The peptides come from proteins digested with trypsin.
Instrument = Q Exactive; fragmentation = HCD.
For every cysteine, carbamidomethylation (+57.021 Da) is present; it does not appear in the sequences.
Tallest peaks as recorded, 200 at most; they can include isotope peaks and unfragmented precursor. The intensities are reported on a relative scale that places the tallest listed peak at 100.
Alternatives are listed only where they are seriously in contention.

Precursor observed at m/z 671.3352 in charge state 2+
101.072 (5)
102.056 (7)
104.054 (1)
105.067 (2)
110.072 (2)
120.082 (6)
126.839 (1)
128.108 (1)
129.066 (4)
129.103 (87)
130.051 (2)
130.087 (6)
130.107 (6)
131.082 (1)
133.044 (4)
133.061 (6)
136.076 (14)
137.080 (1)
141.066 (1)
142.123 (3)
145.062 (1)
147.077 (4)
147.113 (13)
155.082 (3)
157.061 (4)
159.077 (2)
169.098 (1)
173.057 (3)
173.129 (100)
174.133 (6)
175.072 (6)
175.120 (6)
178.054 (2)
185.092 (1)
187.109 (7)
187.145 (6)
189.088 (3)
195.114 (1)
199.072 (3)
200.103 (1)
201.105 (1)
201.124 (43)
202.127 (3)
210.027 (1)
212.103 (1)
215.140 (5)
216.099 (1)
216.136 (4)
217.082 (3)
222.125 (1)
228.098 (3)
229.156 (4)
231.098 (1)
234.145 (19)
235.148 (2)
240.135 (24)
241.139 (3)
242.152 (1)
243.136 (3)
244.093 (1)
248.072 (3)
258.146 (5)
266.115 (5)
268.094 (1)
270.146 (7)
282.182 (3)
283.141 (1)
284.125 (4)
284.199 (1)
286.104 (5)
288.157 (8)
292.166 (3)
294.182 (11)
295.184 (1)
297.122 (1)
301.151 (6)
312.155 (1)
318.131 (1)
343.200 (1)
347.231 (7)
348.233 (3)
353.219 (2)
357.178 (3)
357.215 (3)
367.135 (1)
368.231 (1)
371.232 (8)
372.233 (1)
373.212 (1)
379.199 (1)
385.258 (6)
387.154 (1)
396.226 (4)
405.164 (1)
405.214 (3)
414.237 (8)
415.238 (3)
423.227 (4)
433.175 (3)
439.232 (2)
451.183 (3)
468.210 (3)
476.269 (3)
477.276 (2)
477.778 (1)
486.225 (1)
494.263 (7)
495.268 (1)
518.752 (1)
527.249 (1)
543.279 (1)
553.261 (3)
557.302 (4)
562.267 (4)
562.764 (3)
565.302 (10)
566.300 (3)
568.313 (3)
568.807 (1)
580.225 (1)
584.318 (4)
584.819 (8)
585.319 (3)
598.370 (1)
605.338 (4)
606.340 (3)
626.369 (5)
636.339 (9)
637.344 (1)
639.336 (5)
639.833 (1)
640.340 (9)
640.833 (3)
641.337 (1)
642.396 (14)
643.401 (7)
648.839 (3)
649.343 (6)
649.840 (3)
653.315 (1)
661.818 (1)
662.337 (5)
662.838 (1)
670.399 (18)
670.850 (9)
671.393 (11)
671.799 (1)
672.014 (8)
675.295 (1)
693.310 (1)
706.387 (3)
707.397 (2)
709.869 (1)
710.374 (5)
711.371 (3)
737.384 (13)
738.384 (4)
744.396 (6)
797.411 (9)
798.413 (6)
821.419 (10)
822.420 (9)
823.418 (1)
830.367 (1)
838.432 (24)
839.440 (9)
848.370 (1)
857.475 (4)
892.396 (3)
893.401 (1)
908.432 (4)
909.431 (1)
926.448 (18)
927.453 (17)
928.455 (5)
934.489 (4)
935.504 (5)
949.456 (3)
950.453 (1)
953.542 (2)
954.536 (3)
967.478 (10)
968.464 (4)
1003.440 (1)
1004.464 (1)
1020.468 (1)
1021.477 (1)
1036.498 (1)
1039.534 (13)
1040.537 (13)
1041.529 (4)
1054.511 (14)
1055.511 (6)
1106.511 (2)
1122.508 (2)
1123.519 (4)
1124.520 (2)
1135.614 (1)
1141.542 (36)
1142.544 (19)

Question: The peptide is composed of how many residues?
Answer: It has 13 residues.

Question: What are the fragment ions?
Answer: 147.113 is y1+ | 294.182 is y2+ | 423.227 is y3+ | 494.263 is y4+ | 565.302 is y5+ | 636.339 is y6+ | 737.384 is y7+ | 838.432 is y8+ | 967.478 is y9+ | 1054.511 is y10+ | 1141.542 is y11+ | 201.124 is b2+ | 288.157 is b3+ | 129.103 is y1-H2O+ | 130.087 is y1-NH3+ | 405.214 is y3-H2O+ | 1036.498 is y10-H2O+ | 518.752 is y10-H2O++ | 562.267 is y11-H2O++ | 270.146 is b3-H2O+ | 357.178 is b4-H2O+ | 486.225 is b5-H2O+ | 173.129 is a2+ | 147.077 is int SS-CO | 157.061 is int SS-H2O | 175.072 is int SS | 189.088 is int SE-CO | 199.072 is int SE-H2O | 217.082 is int SE | 231.098 is int ET | 318.131 is int SET | 405.164 is int SSET | 102.056 is imm(E) | 120.082 is imm(F) | 130.107 is y1-H2O+ M+1 | 174.133 is a2+ M+1 | 202.127 is b2+ M+1 | 295.184 is y2+ M+1 | 495.268 is y4+ M+1 | 562.764 is y11-H2O++ M+1 | 566.300 is y5+ M+1 | 637.344 is y6+ M+1 | 738.384 is y7+ M+1 | 839.440 is y8+ M+1 | 1055.511 is y10+ M+1 | 1142.544 is y11+ M+1

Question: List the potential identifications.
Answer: SLSSETTAAAEFK (confidence 99%)

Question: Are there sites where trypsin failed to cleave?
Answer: Zero.

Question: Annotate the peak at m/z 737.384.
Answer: Ion y7+ is the peak at m/z 737.384: the last 7 residues (TAAAEFK), charge 1+.

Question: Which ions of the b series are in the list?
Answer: b2 and b3.

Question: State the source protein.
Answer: phosphoenolpyruvate carboxykinase (GTP) (NEMVEDRAFT_v1g166171, A7S417), residues 459 to 471 (other genes whose proteins hold it: 2).